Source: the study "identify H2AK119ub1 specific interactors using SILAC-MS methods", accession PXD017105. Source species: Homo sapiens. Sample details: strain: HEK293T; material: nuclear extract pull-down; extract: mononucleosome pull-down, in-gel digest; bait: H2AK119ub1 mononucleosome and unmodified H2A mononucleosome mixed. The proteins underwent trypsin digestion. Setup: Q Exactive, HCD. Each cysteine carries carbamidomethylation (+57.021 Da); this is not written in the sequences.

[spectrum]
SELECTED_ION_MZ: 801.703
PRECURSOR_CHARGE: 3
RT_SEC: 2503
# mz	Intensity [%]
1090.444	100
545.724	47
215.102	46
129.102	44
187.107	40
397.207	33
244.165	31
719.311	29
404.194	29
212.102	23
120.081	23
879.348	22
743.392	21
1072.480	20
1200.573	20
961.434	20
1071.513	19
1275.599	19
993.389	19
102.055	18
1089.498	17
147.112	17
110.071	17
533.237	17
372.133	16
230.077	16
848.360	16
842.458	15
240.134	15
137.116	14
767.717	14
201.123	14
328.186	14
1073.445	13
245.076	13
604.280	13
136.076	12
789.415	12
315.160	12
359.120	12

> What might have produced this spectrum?
IKESEGVVNDELPNCWECPK
Confidence: near certain
Other candidates: none

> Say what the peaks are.
102.06: immonium E | 129.10: y1-H2O | 147.11: y1 | 212.10: internal PN | 230.08: internal ND | 244.17: y2 | 245.08: internal DE | 359.12: internal NDE | 372.13: internal PNC | 404.19: y3 | 533.24: y4 | 545.72: y8++ | 719.31: y5 | 743.39: b7 | 842.46: b8 | 879.35: y6 | 993.39: y7 | 1090.44: y8 | 1200.57: b11